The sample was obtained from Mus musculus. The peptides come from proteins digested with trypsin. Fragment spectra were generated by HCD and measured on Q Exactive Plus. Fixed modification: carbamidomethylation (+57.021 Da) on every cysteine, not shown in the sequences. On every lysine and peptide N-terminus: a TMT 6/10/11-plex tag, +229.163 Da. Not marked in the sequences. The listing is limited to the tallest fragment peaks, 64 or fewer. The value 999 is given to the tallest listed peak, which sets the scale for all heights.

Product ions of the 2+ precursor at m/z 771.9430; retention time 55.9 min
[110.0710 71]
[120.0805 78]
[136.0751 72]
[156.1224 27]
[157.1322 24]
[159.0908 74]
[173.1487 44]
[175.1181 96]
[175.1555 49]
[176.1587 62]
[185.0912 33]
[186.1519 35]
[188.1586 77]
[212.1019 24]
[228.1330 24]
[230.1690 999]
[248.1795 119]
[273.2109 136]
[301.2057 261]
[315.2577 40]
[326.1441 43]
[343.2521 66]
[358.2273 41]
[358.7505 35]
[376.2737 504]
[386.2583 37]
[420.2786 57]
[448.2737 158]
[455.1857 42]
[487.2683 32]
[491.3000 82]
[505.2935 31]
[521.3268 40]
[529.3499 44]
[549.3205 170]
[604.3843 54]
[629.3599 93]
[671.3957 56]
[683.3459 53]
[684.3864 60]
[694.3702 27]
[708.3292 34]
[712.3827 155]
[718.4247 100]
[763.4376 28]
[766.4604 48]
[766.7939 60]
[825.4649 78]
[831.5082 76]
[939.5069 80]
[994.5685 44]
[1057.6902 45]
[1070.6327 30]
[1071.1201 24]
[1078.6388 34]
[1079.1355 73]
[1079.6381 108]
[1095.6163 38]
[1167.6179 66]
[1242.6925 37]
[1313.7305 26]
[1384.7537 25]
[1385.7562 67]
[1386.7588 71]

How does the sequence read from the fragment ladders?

The neutral mass calculated from the precursor m/z 771.9430 and charge 2+ is 1541.871 Da.

The y ions, taken from the C-terminus, build up from water plus a proton (19.018):
y1 376.2737: +357.2559 = K(+229.16)
y2 491.3000: +115.0263 = D
y3 604.3843: +113.0843 = L/I
y4 718.4247: +114.0404 = N
y5 831.5082: +113.0835 = L/I
y6 994.5685: +163.0603 = Y
y7 1095.6163: +101.0478 = T
y8 1242.6925: +147.0762 = F
Last y ion to whole peptide (MH+): 300.19 = A with the terminal +229.16

b ions in order from the N-terminus, measured from a proton (1.007):
b1 301.2057: +300.1984 = A with the terminal +229.16
b2 448.2737: +147.0680 = F
b3 549.3205: +101.0468 = T
b4 712.3827: +163.0622 = Y
b5 825.4649: +113.0822 = L/I
b6 939.5069: +114.0420 = N
b8 1167.6179: +228.1110 = a gap that may be D + L/I, or E + V, or M + P (this step gives no order)
Difference between MH+ less water and the last b ion: 357.25 = K(+229.16)

AFTYINLDK matches; calculated mass 1541.886 Da. The mass differences alone cannot distinguish L from I.

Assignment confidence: fairly confident, 90%
Ions assigned: whole tag at 230.1690; y1 at 376.2737; b1 at 301.2057; b3 at 549.3205; b2 at 448.2737; b4 at 712.3827; a1 at 273.2109; y4 at 718.4247; y2 at 491.3000; b6 at 939.5069; b5 at 825.4649; Imm-F at 120.0805; y5 at 831.5082; Imm-Y at 136.0751; b8 at 1167.6179; a4 at 684.3864; a2 at 420.2786; y3 at 604.3843; y6 at 994.5685; a3 at 521.3268; y7 at 1095.6163; y8 at 1242.6925; precursor-NH3(2+) at 763.4376; b4-H2O at 694.3702; int(IN) at 228.1330